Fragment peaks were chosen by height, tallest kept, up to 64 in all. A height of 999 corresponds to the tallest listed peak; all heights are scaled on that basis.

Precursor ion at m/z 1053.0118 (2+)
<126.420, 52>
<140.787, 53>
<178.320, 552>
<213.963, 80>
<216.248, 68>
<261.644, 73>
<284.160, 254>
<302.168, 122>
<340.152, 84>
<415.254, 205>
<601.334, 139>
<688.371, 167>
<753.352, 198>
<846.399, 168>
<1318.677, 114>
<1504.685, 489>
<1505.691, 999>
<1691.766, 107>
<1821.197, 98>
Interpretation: STLLWPSSEDDSVPAFTPR
Conf.: 60%
Alternative assignments: another sequence or form 40%
Neutral mass: 2104.009 Da
Ion assignments:
<126.420, 52> <unassigned>
<140.787, 53> <unassigned>
<178.320, 552> <unassigned>
<213.963, 80> <unassigned>
<216.248, 68> <unassigned>
<261.644, 73> <unassigned>
<284.160, 254> <b3-H2O>
<302.168, 122> <b3>
<340.152, 84> <unassigned>
<415.254, 205> <b4>
<601.334, 139> <b5>
<688.371, 167> <y6>
<753.352, 198> <unassigned>
<846.399, 168> <unassigned>
<1318.677, 114> <unassigned>
<1504.685, 489> <y14>
<1505.691, 999> <unassigned>
<1691.766, 107> <unassigned>
<1821.197, 98> <unassigned>

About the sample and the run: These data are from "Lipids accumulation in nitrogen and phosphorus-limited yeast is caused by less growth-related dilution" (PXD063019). Species in the dataset: Yarrowia lipolytica and Rhodotorula toruloides. Experimental condition: strain: IFO0880; material: cells; method: label-free data-dependent acquisition, Orbitrap Fusion Lumos. Proteins were digested with trypsin. Fragmented by HCD.